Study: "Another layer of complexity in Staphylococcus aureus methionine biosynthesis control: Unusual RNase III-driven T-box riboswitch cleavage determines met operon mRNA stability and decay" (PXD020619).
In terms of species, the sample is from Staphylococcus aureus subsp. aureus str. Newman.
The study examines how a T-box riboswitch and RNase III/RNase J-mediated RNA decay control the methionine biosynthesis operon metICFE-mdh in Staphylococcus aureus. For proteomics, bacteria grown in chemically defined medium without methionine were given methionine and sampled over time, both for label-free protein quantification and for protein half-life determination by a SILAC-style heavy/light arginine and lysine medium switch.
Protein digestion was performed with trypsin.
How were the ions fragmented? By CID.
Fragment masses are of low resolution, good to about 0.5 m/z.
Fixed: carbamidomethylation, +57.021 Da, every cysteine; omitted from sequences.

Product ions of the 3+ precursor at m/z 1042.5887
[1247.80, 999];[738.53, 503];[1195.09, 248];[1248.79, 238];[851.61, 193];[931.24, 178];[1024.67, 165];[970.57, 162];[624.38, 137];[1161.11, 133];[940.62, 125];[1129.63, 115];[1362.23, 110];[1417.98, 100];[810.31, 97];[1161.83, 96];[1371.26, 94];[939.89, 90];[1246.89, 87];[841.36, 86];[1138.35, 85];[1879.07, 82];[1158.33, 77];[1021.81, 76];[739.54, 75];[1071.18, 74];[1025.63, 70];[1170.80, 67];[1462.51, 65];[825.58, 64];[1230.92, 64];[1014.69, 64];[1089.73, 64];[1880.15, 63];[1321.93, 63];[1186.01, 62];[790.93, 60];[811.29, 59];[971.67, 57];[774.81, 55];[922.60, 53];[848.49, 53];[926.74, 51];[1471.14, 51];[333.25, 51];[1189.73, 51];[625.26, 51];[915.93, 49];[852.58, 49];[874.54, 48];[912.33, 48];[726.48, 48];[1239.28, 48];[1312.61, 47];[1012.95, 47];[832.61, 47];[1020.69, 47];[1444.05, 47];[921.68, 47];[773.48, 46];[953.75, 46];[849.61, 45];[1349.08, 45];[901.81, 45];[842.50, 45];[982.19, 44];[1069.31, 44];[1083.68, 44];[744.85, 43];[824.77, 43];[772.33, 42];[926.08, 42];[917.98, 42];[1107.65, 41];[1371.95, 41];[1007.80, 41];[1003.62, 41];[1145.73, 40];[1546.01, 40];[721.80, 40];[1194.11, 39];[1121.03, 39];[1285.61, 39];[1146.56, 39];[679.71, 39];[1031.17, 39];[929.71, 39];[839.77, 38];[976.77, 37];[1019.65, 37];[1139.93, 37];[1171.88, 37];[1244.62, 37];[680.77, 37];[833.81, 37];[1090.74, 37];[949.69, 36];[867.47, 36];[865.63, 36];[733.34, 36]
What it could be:
  IGK[Label:13C(6)15N(2)]ELELFTNSQLVGAGLPLWLPNGATIR[Label:13C(6)15N(4)]	strong, 90%
Mods: a heavy SILAC label on K3 and a heavy SILAC label on R29
Elemental formula: C131[13C]12H231N31[15N]6O40
Theoretical neutral mass: 3124.7404 Da
Mass error: +1.2 ppm
Bond coverage: 5 of 28
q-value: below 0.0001
Organism: Staphylococcus aureus
Order taken from the database: I1-V14, G15-A16, G17-L18, P19-W21, P23-R29
Peak identities: y6-NH3 or y11^2+ at 624.38, y7 at 738.53, y7 isotope at 739.54, y8 at 851.61, y8 isotope at 852.58, b18-H2O^2+ at 931.24, b18^2+ at 939.89, y9-H2O at 1019.65, y9-NH3 at 1020.69, b21^2+ at 1138.35, b22^2+ at 1195.09, y11 at 1247.80, y11 isotope at 1248.79, y13 at 1417.98, y15 at 1546.01, b18 at 1879.07, b18 isotope at 1880.15